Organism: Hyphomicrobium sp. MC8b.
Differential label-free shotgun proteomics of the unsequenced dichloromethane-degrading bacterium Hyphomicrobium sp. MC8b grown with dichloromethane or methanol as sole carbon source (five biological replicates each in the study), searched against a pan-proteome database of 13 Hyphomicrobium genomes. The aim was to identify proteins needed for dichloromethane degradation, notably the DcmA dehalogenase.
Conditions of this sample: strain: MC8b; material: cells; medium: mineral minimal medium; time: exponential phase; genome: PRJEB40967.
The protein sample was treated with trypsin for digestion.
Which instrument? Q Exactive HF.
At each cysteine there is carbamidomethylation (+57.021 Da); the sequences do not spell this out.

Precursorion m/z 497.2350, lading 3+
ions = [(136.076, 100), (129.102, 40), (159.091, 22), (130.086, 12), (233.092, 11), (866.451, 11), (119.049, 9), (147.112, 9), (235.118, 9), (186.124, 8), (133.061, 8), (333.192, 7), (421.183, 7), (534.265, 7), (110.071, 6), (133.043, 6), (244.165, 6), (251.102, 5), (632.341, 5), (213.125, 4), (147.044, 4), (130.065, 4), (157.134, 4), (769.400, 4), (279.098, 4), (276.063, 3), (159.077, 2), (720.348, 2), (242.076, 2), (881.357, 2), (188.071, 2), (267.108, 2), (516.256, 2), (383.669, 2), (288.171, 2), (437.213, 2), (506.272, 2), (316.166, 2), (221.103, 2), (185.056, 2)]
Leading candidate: YDCGKPHGEIWK
Assignment confidence: 0.99
Molecular formula: C67H96N18O19S
Matched intensity: 79%
Bonds covered: 6 of 11
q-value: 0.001
Protein match: Glycine betaine/proline transport system substrate-binding protein (SAMN04488557_3011, A0A1I7NR41)
Order not shown by the fragments: Y1-D2, C3-K5, G8-I10
Fragment matches: y1 = 147.112 | y2 = 333.192 | y5 = 632.341 | y6 = 769.400 | y7 = 866.451 | b2 = 279.098 | y1-18 = 129.102 | y1-17 = 130.086 | y2-17 = 316.166 | a2 = 251.102 | internal GK = 186.124 | internal PH = 235.118 | internal DC = 276.063 | internal PHGE = 421.183 | internal HGEI = 437.213 | internal PHGEI = 534.265 | internal PHGEIW = 720.348 | imm. H = 110.071 | imm. C(cam) = 133.043 | imm. Y = 136.076 | imm. W = 159.091